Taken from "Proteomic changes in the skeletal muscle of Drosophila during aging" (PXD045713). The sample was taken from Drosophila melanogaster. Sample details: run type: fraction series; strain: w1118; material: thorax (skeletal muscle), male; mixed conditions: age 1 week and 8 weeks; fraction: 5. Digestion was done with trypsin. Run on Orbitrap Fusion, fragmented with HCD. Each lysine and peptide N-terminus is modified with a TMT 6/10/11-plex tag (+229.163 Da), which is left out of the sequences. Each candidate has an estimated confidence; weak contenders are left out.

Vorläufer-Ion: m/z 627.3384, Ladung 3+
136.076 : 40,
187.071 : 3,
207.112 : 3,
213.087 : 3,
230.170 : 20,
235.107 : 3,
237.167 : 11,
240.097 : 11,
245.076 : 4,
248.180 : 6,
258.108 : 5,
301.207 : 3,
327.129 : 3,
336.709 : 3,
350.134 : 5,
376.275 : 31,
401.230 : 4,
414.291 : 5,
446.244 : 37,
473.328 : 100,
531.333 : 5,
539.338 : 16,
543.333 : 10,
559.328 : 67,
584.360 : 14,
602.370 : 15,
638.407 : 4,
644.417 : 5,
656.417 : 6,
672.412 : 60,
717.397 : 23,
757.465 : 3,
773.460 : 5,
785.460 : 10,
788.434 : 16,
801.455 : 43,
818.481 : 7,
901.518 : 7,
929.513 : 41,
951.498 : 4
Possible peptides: {"TDIIEQYADEPK": "99%"}
Mods: only the fixed ones
Molecular formula: C78[13C]8H136N16[15N]2O28
Calculated mass: 1878.9981 Da
Observed mass: 1878.993 Da
Peak identities:
376.275 → y1+
473.328 → y2+
237.167 → y2++
602.370 → y3+
717.397 → y4+
788.434 → y5+
951.498 → y6+
446.244 → b2+
559.328 → b3+
672.412 → b4+
801.455 → b5+
929.513 → b6+
584.360 → y3-H2O+
531.333 → a3+
644.417 → a4+
773.460 → a5+
901.518 → a6+
187.071 → AD internal
207.112 → YA-CO internal
235.107 → YA internal
240.097 → EQ-H2O internal
245.076 → DE internal
258.108 → EQ internal
350.134 → YAD internal
136.076 → imm Y
230.170 → cleaved tag